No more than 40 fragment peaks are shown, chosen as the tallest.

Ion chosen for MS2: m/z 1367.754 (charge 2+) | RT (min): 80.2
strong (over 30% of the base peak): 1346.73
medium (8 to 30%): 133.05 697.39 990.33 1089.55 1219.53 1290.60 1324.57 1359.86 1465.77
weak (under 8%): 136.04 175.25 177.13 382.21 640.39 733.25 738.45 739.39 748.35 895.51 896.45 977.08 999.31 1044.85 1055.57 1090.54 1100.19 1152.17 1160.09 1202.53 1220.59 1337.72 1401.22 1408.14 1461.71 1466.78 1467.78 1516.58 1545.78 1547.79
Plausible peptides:
1. AVLEVAGVHNVLAK[Carbamyl]AYGSTNPINVVR | low, 40%
2. something unlisted | low, 60%
Neutral mass: 2733.493 Da
Assigned peaks: 136.04 [imm Y] | 175.25 [y(1)] | 640.39 [b(7)] | 697.39 [y(6)] | 739.39 [b(8)] | 895.51 [y(8)-NH3] | 990.33 [b(10)] | 999.31 [y(9)] | 1089.55 [b(11)] | 1090.54 [b(11)+i] | 1219.53 [y(11)] | 1220.59 [y(11)+i] | 1290.60 [y(12)] | 1461.71 [y(13)]

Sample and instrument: Digest: trypsin. Spectra were recorded on Orbitrap Fusion using HCD fragmentation. Fragment masses are of low resolution, good to about 0.5 m/z.